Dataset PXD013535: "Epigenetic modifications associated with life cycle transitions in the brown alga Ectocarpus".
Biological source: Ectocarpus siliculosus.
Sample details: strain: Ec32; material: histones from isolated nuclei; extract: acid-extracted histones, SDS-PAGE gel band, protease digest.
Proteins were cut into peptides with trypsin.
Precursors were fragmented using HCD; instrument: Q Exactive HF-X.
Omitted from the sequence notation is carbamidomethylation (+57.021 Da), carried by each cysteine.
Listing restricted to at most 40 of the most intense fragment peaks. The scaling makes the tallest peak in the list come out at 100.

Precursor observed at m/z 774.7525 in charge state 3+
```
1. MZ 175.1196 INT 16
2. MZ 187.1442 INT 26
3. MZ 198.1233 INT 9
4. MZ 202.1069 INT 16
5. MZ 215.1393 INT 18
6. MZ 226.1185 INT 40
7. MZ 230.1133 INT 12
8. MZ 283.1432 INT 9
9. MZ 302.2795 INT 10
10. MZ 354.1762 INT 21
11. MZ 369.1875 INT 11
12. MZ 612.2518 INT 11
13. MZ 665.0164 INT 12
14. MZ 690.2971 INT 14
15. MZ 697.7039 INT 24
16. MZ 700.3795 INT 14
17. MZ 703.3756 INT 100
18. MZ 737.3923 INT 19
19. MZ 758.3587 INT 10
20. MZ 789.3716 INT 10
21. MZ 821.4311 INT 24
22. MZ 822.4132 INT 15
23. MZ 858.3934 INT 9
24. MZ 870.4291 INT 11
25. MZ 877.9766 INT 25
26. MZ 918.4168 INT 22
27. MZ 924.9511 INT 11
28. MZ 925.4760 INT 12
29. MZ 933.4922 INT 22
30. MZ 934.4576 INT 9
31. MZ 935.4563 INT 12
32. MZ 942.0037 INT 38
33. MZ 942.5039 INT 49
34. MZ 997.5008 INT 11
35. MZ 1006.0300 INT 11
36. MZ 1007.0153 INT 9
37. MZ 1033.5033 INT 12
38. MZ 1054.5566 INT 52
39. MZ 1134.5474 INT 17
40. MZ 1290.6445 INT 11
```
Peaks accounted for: [(187.1442, "y3++ +LIK"), (700.3795, "y13++"), (821.4311, "y15++ +NQ"), (877.9766, "y16++ +L"), (942.0037, "y17++ +Q"), (1006.0300, "y18++ +Q"), (1054.5566, "y19++ +P"), (703.3756, "y19+++"), (215.1393, "b2 +IT"), (933.4922, "y17-NH3++"), (354.1762, "internal PQQ"), (942.5039, "y17++ isotope")]
ID: ITPQQLNQAEEGVQRAEGLIK [very likely, 90%]
Formula: C99H168N30O34; Error: +0.8 ppm; Explained intensity: 51%; Backbone bonds with an ion: 7 of 20; Source protein: signal-recognition-particle GTPase (PFfh, D8LN22); Residues: 424-444; Neutral mass: 2321.236 Da; Order not fixed by the main ion series: I1-T2, N7-Q8, A9-G18, L19-K21